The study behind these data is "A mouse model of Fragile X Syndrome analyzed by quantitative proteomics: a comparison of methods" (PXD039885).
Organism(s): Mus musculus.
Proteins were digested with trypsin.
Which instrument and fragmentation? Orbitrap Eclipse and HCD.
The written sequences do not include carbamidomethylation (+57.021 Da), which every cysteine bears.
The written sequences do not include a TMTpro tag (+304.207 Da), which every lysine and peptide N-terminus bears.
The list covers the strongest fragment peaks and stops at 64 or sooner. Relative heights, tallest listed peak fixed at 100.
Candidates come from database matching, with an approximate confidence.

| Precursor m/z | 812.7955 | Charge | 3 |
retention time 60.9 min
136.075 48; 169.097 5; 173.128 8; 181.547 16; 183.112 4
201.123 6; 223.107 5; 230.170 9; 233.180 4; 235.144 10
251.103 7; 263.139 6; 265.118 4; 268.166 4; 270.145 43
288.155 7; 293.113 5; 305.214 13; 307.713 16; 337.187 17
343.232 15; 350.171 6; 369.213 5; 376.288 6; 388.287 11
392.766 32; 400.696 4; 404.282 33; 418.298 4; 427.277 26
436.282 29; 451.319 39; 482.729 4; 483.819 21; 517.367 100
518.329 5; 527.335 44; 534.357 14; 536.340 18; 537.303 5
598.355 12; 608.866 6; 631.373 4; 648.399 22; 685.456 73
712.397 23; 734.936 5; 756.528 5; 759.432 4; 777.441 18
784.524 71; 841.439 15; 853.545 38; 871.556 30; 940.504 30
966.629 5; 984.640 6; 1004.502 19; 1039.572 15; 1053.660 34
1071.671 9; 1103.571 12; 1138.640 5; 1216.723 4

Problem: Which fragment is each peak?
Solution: 517.37 (b2), 685.46 (b4), 784.52 (b5), 136.08 (imm Y), 270.15 (int. SIS-H2O), 451.32 (y1), 853.55 (b6-H2O), 1053.66 (b8-H2O), 404.28 (b1), 871.56 (b6), 940.50 (y5-CH4SO), 712.40 (y3), 648.40 (y3-CH4SO), 1004.50 (y5), 777.44 (y4-CH4SO), 841.44 (y4), 1039.57 (y6-CH4SO), 534.36 (y2-CH4SO), 305.21 (tag ion), 1103.57 (y6), 598.36 (y2), 235.14 (int. YV-CO), 1071.67 (b8), 173.13 (int. SI-CO), 251.10 (int. SY), 288.16 (int. SIS), 376.29 (a1), 263.14 (int. YV), 350.17 (int. SYV), 201.12 (int. SI), 984.64 (b7), 966.63 (b7-H2O), 293.11 (int. YE), 1138.64 (y7-CH4SO), 169.10 (int. PA), 756.53 (a5), 223.11 (int. SY-CO), 1216.72 (b9-H2O), 268.17 (int. PAV), 265.12 (int. YE-CO), 183.11 (int. SI-H2O)

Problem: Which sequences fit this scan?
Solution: VIPAVSISYVVYENM(+15.99)K - 0.99

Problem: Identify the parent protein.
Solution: Mitochondrial adenyl nucleotide antiporter SLC25A23 (Slc25a23, Q6GQS1), residues 444 to 459.

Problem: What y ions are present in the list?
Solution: y1, y2, y3, y4, y5 and y6.

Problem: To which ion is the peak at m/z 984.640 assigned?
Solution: Identity of m/z 984.640: b7 - the first 7 residues (VIPAVSI), charge 1+.